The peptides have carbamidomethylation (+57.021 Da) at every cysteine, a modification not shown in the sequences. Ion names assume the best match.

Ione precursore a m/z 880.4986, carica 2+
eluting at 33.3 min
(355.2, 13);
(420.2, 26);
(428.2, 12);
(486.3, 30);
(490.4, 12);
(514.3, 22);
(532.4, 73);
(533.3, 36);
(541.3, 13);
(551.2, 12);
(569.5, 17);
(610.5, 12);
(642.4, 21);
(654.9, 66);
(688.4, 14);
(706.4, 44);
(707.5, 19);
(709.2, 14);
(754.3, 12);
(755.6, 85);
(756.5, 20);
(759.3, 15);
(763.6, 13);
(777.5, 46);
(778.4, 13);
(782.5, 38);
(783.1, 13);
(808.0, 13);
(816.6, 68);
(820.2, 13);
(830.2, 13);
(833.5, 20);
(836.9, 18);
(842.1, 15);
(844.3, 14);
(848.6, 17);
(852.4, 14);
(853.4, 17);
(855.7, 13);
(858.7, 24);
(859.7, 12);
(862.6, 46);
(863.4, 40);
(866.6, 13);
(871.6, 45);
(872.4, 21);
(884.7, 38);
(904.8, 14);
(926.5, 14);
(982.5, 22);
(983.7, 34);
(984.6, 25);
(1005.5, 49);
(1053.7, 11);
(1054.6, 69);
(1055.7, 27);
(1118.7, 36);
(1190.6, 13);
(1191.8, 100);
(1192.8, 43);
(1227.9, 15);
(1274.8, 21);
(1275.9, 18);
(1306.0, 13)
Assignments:
486.3: y6
642.4: y7 +R
755.6: y8 +L
884.7: y9 +E
983.7: y10 +V
1054.6: y11 +A
1191.8: y12 +H
754.3: y15++ +TTI
782.5: y16++ +G
355.2: b4
569.5: b6 +TI
706.4: b7 +H
777.5: b8 +A
1005.5: b10 +VE
1118.7: b11 +L
1274.8: b12 +R
866.6: y9-H2O
688.4: b7-H2O
759.3: b8-H2O
858.7: b9-H2O
428.2: a5
541.3: a6
871.6: prec-H2O++
707.5: b7 isotope
756.5: y8 isotope
778.4: b8 isotope
859.7: b9-H2O isotope
984.6: y10 isotope
1055.7: y11 isotope
1192.8: y12 isotope
1275.9: b12 isotope
Candidates:
1) PVGTTIHAVELRPGGGAK | 99%
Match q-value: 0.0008

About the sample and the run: Sample species: Cutibacterium granulosum DSM 20700. Protein digestion was performed with trypsin. Data were collected with CID fragmentation on Orbitrap Fusion Lumos. MS2 resolution: low (0.5 m/z tolerance).